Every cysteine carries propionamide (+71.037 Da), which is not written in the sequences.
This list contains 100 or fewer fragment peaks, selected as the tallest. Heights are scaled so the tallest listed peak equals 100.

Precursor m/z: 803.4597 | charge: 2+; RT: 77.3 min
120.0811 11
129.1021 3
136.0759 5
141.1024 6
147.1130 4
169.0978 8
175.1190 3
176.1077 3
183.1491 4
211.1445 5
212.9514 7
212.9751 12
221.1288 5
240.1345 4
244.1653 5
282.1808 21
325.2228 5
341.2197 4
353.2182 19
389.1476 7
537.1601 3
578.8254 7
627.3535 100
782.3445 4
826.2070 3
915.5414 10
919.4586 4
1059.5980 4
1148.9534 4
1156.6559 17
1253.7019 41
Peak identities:
ion	m/z
y1+	175.1190
y8+	915.5414
y10+	1059.5980
y11+	1156.6559
y11++	578.8254
y12+	1253.7019
y12++	627.3535
b2+	169.0978
b3+	282.1808
b4+	353.2182
a2+	141.1024
a4+	325.2228
internal-PL-CO	183.1491
internal-PL	211.1445
immonium F	120.0811
Proposed sequence: APLAPPGSPVVNALFR (prob. 0.90)
Mods: none | Monoisotopic mass: 1604.9039 Da | Error: +0.6 ppm | Explained intensity: 77% | Backbone bonds with an ion: 7 of 15 | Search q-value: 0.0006 | Protein match: Inositol-3-phosphate synthase 1 (ISYNA1, Q2NL29) | Protein's organism: Bos taurus

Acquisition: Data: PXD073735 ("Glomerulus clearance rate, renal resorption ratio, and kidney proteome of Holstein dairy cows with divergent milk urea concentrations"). Biological source: Bos taurus. Sample details: strain: German Holstein; material: kidney cortex and medulla; medium: total mixed ration, 15% crude protein. The peptides result from digestion with trypsin. Run on Q Exactive HF.